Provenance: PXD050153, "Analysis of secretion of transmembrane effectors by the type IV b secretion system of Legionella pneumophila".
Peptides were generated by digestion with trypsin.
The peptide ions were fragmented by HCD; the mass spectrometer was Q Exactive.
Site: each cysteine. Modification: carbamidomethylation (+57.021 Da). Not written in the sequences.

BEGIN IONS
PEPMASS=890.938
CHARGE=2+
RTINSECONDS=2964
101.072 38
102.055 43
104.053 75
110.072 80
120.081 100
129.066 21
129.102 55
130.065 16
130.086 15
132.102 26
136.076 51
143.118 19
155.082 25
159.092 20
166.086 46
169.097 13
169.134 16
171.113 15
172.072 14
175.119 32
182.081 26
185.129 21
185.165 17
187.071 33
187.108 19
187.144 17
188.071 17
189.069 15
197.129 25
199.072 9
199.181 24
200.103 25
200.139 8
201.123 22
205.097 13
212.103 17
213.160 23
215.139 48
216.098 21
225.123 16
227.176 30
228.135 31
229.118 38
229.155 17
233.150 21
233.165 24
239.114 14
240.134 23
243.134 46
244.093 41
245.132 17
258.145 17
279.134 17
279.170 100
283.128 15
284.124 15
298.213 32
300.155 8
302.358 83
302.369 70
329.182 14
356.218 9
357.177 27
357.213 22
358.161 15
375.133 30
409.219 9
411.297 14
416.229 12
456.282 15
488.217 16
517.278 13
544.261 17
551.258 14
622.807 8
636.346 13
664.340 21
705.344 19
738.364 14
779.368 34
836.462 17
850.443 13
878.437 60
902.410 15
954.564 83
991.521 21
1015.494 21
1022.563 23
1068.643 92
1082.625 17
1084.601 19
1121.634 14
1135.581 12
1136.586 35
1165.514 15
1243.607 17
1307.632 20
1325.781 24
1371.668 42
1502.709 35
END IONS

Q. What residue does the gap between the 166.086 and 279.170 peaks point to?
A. The distance between the peaks is 113.084, which fits the residue mass of leucine or isoleucine (L/I), 113.084.

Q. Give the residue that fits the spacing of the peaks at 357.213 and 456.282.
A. Delta = 99.069; match: valine (V) (residue mass 99.068).

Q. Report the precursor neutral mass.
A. In daltons, 1779.861, from (m/z − 1.00728) × 2.

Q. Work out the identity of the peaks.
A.
| m/z | ion |
|---|---|
| 166.086 | y1 |
| 279.170 | y2 |
| 258.145 | b2 |
| 357.213 | b3 |
| 456.282 | b4 |
| 902.410 | b8 |
| 1015.494 | b9 |
| 1243.607 | b11 |
| 1371.668 | b13 |
| 1502.709 | b14 |
| 240.134 | b2-H2O |
| 102.055 | a1 |
| 244.093 | internal DAG |
| 300.155 | internal LDA |
| 357.177 | internal LDAG |
| 375.133 | internal DAGM |
| 104.053 | immonium M |
| 120.081 | immonium F |

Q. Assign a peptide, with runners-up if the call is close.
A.
  EKVVEDSDLLDAGMIF 98%

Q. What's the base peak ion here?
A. m/z 279.170 is identified as y2, representing the last 2 residues (IF), charge 1+.

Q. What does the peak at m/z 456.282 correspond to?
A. m/z 456.282 is due to b4, that is, the first 4 residues (EKVV), charge 1+.